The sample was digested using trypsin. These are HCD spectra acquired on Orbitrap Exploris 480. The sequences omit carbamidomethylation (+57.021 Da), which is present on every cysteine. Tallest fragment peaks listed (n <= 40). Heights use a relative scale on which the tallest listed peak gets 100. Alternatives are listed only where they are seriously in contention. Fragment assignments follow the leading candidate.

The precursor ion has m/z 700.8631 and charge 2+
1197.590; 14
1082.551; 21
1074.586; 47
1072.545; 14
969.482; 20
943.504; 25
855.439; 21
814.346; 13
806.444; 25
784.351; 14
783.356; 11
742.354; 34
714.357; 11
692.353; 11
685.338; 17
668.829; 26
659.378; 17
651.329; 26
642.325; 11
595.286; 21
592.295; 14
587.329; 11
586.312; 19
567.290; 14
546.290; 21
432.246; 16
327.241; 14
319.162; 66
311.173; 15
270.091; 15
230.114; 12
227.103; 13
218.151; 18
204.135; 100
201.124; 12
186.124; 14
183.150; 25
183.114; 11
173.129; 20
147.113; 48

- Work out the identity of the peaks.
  {"147.113": "y1", "173.129": "a2", "183.114": "b2-H2O", "186.124": "y2-H2O", "201.124": "b2", "204.135": "y2", "230.114": "internal TQ", "311.173": "b3-H2O", "319.162": "y3", "432.246": "y4", "546.290": "y5", "567.290": "a5", "592.295": "y10-NH3^2", "595.286": "b5", "642.325": "y11-H2O^2", "651.329": "y11^2", "659.378": "y6", "692.353": "p-NH3^2", "714.357": "a6", "742.354": "b6", "806.444": "y7", "855.439": "b7", "943.504": "y8", "969.482": "b8", "1072.545": "y9", "1197.590": "b10"}

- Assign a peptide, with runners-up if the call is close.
  VTQEHFINLN(+0.98)GK - very high

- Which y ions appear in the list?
  y1, y2, y3, y4, y5, y6, y7, y8, y9 and y11.

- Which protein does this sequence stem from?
  RRM domain-containing protein (100127018, A0A8R2HPR6), residues 160 to 171; the same sequence is also encoded elsewhere (other genes: 1).

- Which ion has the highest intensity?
  You are looking at y2 at m/z 204.135, which corresponds to the last 2 residues (GK), charge 1+.

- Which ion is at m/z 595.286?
  You are looking at b5 at m/z 595.286, which corresponds to the first 5 residues (VTQEH), charge 1+.